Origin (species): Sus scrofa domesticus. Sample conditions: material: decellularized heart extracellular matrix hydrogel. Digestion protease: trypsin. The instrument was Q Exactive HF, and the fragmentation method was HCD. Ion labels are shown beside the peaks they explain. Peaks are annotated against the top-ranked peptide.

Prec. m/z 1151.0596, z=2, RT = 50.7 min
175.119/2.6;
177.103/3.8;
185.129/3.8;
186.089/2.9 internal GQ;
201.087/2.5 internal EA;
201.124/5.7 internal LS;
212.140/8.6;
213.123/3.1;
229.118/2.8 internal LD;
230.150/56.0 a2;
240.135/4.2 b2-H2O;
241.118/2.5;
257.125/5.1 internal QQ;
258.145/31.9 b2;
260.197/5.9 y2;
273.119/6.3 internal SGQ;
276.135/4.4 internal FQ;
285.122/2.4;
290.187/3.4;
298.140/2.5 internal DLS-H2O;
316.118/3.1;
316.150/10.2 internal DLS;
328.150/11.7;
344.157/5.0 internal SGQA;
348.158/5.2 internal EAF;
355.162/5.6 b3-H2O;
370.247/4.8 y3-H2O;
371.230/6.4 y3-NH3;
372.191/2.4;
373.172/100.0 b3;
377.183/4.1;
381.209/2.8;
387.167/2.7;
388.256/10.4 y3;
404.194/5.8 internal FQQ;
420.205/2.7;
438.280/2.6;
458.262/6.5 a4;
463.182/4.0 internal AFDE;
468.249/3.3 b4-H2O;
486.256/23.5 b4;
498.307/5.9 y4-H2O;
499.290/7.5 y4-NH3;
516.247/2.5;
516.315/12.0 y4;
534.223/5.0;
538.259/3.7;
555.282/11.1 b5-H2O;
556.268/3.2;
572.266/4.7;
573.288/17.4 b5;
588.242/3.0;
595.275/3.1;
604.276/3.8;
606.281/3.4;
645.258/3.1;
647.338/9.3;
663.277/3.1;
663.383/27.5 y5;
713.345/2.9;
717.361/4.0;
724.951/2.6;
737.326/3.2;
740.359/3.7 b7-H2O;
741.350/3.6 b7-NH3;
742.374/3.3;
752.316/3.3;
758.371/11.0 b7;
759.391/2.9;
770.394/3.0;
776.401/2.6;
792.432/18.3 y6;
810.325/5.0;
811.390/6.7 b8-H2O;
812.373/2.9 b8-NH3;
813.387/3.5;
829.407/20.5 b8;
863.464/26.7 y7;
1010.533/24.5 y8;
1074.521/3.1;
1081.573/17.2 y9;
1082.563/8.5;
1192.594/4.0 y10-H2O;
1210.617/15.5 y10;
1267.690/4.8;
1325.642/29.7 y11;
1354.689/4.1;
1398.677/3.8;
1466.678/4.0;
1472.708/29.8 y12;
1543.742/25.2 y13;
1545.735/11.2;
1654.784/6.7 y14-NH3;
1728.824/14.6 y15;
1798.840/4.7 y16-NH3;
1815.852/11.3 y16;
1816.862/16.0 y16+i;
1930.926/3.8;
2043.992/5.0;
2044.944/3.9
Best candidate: [Carbamidomethyl]-SLDLSGQAFDEAFAEFQQLK - 65%; else none of these - 35%
Neutral mass: 2300.105 Da